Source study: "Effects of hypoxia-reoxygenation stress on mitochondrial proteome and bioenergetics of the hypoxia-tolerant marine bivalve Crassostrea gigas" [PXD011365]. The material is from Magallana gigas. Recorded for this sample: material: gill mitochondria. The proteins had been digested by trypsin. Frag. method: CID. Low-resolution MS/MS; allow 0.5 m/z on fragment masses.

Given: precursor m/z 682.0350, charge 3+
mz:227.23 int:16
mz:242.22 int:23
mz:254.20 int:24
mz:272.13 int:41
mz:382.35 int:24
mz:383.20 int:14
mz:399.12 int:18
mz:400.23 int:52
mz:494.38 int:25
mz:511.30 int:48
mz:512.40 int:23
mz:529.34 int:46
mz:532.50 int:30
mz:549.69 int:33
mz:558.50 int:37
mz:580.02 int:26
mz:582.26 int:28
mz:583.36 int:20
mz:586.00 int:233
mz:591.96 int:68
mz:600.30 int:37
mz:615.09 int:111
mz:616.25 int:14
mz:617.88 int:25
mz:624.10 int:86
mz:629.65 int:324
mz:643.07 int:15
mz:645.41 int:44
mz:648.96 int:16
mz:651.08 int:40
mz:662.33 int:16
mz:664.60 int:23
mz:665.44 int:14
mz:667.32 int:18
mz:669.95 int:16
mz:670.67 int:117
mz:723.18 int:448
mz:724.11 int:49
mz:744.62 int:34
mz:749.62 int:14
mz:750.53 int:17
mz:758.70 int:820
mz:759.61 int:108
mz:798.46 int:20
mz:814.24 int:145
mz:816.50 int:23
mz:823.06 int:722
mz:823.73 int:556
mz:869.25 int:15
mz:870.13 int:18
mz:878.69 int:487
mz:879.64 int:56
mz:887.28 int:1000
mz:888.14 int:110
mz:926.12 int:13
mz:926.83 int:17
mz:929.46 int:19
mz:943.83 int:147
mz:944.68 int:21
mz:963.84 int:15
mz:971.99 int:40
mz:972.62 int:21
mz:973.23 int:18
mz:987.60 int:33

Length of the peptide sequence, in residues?
The peptide has 19 residues.

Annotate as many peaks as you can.
  532.50 y5
  645.41 y6 +I
  744.62 y7 +V
  987.60 y9 +NE
  494.38 y9^2
  558.50 y10^2 +Q
  615.09 y11^2 +I
  723.18 y13^2 +SE
  758.70 y14^2 +A
  823.06 y15^2 +E
  887.28 y16^2 +Q
  943.83 y17^2 +L
  629.65 y17^3
  971.99 y18^2 +G
  272.13 b3 +TGL
  400.23 b4 +Q
  600.30 b6 +EA
  816.50 b8 +SE
  670.67 y12-H2O^2
  254.20 b3-H2O
  511.30 b5-H2O
  582.26 b6-H2O
  814.24 y15-H2O^2 or y15-NH3^2

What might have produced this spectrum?
#1 TGLQEASEIQNEVISAVKK (prob. 99%)

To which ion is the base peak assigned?
Assignment for m/z 887.28: y16^2, i.e. the last 16 residues (QEASEIQNEVISAVKK), charge 2+.

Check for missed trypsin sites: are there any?
Missed sites: 1, after K18.

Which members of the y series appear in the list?
y5, y6, y7, y9, y10, y11, y13, y14, y15, y16, y17 and y18.